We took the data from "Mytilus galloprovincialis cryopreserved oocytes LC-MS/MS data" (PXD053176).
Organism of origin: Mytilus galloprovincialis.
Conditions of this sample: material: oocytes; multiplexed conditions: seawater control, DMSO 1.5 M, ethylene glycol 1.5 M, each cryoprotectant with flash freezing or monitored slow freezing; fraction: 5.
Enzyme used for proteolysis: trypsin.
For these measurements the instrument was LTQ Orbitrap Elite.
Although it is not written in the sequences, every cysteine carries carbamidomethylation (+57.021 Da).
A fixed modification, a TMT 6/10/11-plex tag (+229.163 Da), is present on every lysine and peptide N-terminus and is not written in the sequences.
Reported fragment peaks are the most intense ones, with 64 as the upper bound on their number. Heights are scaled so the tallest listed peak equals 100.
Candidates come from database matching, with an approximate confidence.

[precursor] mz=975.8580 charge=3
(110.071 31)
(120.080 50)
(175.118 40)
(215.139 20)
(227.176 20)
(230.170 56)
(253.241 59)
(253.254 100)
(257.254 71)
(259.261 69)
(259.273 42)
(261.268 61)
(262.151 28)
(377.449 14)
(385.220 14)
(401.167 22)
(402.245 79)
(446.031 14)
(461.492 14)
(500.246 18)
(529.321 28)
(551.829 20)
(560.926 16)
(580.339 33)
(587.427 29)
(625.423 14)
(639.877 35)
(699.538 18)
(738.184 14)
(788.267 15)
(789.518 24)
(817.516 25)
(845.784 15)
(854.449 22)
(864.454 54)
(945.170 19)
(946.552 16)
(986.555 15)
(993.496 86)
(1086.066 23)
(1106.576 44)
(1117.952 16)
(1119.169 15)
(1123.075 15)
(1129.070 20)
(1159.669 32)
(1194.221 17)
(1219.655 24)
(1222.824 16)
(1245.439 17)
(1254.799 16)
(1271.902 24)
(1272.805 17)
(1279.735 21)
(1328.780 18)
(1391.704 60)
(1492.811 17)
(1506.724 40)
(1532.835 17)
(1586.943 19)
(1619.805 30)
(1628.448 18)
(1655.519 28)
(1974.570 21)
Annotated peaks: 175.118 y1 +R, 402.245 y3 +LN, 864.454 y7, 993.496 y8 +E, 1106.576 y9 +I, 1219.655 y10 +L, 1391.704 y12 +GD, 1506.724 y13 +D, 1619.805 y14 +I, 587.427 b1 +K, 817.516 b3 +TE, 551.829 b6^2 +PST, 1159.669 b7 +G, 580.339 b7^2, 385.220 y3-NH3, 500.246 y4-NH3, 789.518 a3, 401.167 internal-IDGD, 120.080 imm(F), 230.170 cleaved tag
Peptide call: KTEPSTGFIDGDLIESFLDLNR 0.99
Modified residues: only the fixed ones; Chemical formula: C125[13C]8H211N29[15N]2O42; Mass error: -0.5 ppm; Bonds covered: 13 of 21; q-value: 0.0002; Order taken from the database: T2-E3, P4-T6, G11-D12, S16-D19, L20-N21